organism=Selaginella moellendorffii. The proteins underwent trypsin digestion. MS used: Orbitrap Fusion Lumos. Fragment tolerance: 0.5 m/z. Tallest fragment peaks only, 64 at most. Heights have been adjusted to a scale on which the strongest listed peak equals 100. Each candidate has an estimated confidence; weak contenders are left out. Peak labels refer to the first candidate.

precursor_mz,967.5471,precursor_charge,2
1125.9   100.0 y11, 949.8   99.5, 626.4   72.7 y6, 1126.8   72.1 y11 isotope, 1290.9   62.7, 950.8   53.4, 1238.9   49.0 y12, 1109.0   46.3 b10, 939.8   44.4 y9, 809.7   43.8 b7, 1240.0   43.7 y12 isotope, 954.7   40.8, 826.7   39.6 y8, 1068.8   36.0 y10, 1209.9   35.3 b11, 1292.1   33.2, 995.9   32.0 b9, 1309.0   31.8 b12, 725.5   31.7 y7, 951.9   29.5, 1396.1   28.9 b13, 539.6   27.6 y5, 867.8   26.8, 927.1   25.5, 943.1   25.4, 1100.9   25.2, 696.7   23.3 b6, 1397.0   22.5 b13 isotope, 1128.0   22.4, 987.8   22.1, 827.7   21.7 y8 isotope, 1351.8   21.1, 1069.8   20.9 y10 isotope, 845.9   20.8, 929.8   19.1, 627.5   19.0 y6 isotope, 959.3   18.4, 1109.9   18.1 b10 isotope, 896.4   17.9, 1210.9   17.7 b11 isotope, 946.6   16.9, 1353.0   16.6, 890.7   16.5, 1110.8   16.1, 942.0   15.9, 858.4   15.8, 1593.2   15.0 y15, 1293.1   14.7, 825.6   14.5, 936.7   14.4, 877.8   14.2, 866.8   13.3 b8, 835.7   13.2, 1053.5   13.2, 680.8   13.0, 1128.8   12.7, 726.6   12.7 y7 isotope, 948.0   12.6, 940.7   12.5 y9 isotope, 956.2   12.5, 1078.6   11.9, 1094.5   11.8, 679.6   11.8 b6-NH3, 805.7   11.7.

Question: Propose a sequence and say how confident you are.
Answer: DLILQIIGEITVSGATYK
How sure: 99%

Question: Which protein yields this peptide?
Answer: Aconitase/3-isopropylmalate dehydratase large subunit alpha/beta/alpha domain-containing protein (SELMODRAFT_439578, D8R661), residues 230 to 247 (not unique: other genes encoding it, 1).

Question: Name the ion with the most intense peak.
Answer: mz=1125.9; ion=y11; description=the last 11 residues (GEITVSGATYK), charge 1+

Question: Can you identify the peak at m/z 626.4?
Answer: The annotation at m/z 626.4 is y6, which stands for the last 6 residues (SGATYK), charge 1+.